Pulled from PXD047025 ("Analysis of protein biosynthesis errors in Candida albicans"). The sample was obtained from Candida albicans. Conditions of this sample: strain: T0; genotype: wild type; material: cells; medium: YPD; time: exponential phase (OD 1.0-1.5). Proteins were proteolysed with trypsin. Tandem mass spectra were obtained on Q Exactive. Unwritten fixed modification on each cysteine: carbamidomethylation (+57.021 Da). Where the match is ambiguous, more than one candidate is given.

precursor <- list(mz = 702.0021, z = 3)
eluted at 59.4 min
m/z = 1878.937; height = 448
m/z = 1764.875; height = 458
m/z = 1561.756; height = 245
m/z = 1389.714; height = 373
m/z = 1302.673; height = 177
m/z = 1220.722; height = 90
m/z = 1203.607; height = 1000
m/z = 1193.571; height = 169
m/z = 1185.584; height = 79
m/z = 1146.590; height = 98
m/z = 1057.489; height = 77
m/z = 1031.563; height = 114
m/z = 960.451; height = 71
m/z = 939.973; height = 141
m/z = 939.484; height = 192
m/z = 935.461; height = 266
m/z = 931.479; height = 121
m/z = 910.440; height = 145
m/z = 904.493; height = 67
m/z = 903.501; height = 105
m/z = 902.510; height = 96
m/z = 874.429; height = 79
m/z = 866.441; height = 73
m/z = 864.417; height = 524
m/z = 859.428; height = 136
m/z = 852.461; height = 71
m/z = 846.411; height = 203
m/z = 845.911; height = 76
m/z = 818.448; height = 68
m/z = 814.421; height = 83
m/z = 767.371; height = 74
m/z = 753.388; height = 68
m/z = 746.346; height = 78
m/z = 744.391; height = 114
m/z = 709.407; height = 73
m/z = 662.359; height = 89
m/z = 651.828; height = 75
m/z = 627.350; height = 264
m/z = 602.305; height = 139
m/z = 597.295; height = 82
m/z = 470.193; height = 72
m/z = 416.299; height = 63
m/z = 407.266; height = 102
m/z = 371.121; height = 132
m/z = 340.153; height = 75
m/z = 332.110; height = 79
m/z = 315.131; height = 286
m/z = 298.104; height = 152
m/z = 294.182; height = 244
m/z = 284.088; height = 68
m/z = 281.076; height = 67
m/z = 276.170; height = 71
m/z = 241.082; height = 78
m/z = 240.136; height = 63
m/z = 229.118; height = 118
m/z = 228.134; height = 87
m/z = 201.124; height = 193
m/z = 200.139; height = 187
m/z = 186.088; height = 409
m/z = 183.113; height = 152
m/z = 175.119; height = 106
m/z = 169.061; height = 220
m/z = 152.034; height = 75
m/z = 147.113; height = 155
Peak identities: 147.113 is y1 +K | 294.182 is y2 +F | 407.266 is y3 +I | 627.350 is y5 +GY | 902.510 is y7 +FK | 1031.563 is y8 +E | 1146.590 is y9 +D | 1203.607 is y10 +G | 602.305 is y10++ | 1302.673 is y11 +V | 1389.714 is y12 +S | 1561.756 is y14 +GD | 845.911 is y15++ +E | 597.295 is y16+++ +V | 186.088 is b2 +GQ | 315.131 is b3 +E | 276.170 is y2-H2O | 1185.584 is y10-H2O | 169.061 is b2-NH3 | 298.104 is b3-NH3 | 201.124 is internal-EV-CO | 229.118 is internal-EV
Leading candidate: GQEVEGDSVGDEFKGYIFK
Chance of being right: 0.99
Share of listed intensity explained: 46%
Backbone bonds with an ion: 14 of 18
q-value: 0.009
Protein match: Small ribosomal subunit protein eS6 (RPS6A, A0A1D8PL99)
Organism: Candida albicans
Order taken from the database: G1-Q2, G6-D7, F13-K14, G15-Y16